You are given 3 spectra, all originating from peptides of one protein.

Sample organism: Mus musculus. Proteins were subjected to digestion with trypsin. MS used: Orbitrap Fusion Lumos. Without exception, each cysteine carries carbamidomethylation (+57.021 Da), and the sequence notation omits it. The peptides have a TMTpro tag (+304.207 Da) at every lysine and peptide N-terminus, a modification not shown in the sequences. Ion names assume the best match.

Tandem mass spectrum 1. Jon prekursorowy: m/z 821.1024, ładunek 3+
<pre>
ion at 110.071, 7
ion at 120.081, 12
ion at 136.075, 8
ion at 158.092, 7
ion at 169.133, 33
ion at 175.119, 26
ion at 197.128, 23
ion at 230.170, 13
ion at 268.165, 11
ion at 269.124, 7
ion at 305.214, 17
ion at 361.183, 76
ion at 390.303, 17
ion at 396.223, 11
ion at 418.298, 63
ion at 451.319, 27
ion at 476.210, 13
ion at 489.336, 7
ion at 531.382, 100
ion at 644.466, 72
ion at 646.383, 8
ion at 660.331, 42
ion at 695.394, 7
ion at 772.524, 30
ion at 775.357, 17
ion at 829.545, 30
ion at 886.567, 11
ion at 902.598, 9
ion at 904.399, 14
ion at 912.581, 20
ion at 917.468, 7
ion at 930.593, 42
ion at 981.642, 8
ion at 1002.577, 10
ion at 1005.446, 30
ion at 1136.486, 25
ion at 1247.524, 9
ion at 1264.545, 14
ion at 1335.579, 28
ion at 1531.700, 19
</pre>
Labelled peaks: 175.119 -> y1 | 361.183 -> y3 | 476.210 -> y4 | 660.331 -> y6 | 775.357 -> y7 | 904.399 -> y8 | 1005.446 -> y9 | 1136.486 -> y10 | 1264.545 -> y11 | 1335.579 -> y12 | 1531.700 -> y14 | 418.298 -> b1 | 531.382 -> b2 | 644.466 -> b3 | 772.524 -> b4 | 829.545 -> b5 | 930.593 -> b6 | 158.092 -> y1-17 | 1247.524 -> y11-17 | 912.581 -> b6-18 | 390.303 -> a1 | 902.598 -> a6 | 169.133 -> int PV-28 | 197.128 -> int PV | 268.165 -> int PVA | 396.223 -> int PVAQ | 305.214 -> intact tag
Possible sequences: {"ILLQGTPVAQMTEDAIDGER": 0.99}

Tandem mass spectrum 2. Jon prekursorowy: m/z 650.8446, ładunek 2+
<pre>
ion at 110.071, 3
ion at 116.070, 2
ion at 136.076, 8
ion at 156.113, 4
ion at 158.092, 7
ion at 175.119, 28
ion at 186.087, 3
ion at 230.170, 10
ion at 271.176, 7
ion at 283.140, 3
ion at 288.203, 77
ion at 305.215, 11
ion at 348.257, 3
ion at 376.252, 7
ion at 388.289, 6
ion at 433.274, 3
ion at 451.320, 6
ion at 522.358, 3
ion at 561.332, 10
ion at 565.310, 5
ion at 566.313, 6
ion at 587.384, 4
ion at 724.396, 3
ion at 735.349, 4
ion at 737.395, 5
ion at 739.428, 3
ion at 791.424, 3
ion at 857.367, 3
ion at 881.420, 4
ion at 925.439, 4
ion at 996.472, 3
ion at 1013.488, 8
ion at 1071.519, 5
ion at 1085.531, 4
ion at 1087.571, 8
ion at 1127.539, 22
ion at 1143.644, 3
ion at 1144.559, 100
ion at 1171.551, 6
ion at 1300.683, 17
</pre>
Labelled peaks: 175.119 -> y1 | 288.203 -> y2 | 925.439 -> y8 | 376.252 -> b1 | 433.274 -> b2 | 561.332 -> b3 | 724.396 -> b4 | 1013.488 -> b7 | 158.092 -> y1-17 | 271.176 -> y2-17 | 348.257 -> a1 | 1300.683 -> p | 186.087 -> int GQ | 136.076 -> Y immonium | 305.215 -> intact tag
Possible sequences: {"AGQYSSDLR": 0.99}

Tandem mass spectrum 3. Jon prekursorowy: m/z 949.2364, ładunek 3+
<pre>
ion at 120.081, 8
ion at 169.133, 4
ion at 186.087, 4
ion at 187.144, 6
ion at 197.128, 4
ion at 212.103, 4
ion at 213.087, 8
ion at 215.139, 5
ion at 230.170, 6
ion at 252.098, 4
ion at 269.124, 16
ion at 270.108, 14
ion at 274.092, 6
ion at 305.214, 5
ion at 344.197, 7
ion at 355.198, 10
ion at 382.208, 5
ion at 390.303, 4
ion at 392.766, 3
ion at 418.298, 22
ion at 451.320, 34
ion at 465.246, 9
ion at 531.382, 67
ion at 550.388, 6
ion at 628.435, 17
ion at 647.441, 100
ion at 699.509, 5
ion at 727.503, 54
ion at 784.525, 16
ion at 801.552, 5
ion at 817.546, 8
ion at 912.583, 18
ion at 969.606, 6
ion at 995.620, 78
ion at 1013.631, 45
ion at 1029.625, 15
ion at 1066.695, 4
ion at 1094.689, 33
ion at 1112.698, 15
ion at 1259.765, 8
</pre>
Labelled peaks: 451.320 -> y1 | 550.388 -> y2 | 647.441 -> y3 | 817.546 -> y5 | 1029.625 -> y7 | 418.298 -> b1 | 531.382 -> b2 | 628.435 -> b3 | 727.503 -> b4 | 784.525 -> b5 | 912.583 -> b6 | 1013.631 -> b7 | 1112.698 -> b8 | 1259.765 -> b9 | 995.620 -> b7-18 | 1094.689 -> b8-18 | 390.303 -> a1 | 699.509 -> a4 | 169.133 -> int PV-28 | 186.087 -> int GQ | 187.144 -> int IT-28 | 197.128 -> int PV | 213.087 -> int PD | 215.139 -> int IT | 270.108 -> int PDG | 382.208 -> int PVGQ | 120.081 -> F immonium | 305.214 -> intact tag
Possible sequences: {"LLPVGQTVFITIETPDGIPVK": 0.99}

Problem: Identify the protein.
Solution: Complement C3 (C3, Q2UVX4, Bos taurus).